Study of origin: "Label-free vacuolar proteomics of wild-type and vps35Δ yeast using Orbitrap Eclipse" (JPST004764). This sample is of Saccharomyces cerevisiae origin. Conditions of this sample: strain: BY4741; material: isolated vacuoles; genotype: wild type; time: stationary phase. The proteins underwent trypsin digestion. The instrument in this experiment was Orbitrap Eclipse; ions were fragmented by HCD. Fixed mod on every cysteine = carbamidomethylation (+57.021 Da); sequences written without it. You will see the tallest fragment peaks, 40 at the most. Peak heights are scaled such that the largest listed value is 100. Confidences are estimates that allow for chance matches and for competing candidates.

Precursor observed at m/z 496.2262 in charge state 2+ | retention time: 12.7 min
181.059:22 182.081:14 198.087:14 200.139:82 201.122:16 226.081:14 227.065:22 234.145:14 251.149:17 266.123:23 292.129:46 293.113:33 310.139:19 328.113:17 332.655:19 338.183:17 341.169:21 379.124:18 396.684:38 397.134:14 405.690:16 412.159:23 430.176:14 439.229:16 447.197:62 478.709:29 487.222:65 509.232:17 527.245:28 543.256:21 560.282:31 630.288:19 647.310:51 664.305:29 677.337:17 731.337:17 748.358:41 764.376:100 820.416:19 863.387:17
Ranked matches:
1. QDTSLHQY: 99%
Mods: none
Chemical formula: C42H62N12O16
Theoretical neutral mass: 990.4407 Da
Mass error: -2.8 ppm
Bond coverage: 7 of 7
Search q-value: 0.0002
Measured neutral mass: 990.438 Da
Cleavage: one end was not made by the enzyme
Order not fixed by the main ion series: none
Assigned peaks:
181.059 22 unassigned
182.081 14 y1+
198.087 14 unassigned
200.139 82 unassigned
201.122 16 int SL
226.081 14 b2-H2O+
227.065 22 b2-NH3+
234.145 14 unassigned
251.149 17 int LH
266.123 23 int HQ
292.129 46 y2-H2O+
293.113 33 y2-NH3+
310.139 19 y2+
328.113 17 b3-NH3+
332.655 19 b6-H2O++
338.183 17 int SLH
341.169 21 unassigned
379.124 18 unassigned
396.684 38 b7-H2O++
397.134 14 unassigned
405.690 16 b7++
412.159 23 unassigned
430.176 14 unassigned
439.229 16 int TSLH
447.197 62 y3+
478.709 29 unassigned
487.222 65 p-H2O++
509.232 17 unassigned
527.245 28 b5-H2O+
543.256 21 y4-NH3+
560.282 31 y4+
630.288 19 y5-NH3+
647.310 51 y5+
664.305 29 b6-H2O+
677.337 17 unassigned
731.337 17 y6-NH3+
748.358 41 y6+
764.376 100 unassigned
820.416 19 unassigned
863.387 17 y7+